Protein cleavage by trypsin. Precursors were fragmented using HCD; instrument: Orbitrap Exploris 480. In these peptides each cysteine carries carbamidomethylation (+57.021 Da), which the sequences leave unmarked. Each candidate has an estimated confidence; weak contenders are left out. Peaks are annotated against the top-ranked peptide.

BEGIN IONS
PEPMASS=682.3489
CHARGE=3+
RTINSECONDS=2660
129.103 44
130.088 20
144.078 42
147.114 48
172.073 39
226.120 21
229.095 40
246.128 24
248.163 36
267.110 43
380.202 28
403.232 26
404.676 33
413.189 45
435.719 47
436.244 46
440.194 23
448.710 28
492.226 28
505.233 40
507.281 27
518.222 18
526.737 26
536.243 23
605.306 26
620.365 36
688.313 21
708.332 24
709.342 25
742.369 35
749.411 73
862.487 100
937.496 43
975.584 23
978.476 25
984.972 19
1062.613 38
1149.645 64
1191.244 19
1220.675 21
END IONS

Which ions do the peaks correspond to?
ion	m/z
y1+	147.11
y2+	248.16
y4+	436.24
y5+	507.28
y6+	620.37
y7+	749.41
y8+	862.49
y9+	975.58
y10+	1062.61
y11+	1149.65
y12+	1220.68
y18++	937.50
b1+	172.07
b2+	229.10
b6+	688.31
b7++	413.19
b8++	448.71
b9++	492.23
y1-H2O+	129.10
y1-NH3+	130.09
b7-NH3++	404.68
b8-NH3++	440.19
b10-H2O++	526.74
a1+	144.08
int EH	267.11

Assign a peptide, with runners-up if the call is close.
[+43.0058]-QGMKAEHASSLLELASTTK, very likely, 85%; or something else, long shot, 15%

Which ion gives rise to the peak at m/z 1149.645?
At m/z 1149.645 the ion is y11+, which denotes the last 11 residues (SSLLELASTTK), charge 1+.

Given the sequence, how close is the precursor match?
Expected m/z 682.3492; deviation -0.5 ppm.

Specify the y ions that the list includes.
y1, y2, y4, y5, y6, y7, y8, y9, y10, y11, y12 and y18.

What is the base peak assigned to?
m/z 862.487 is assigned as y8+, that is, the last 8 residues (LELASTTK), charge 1+.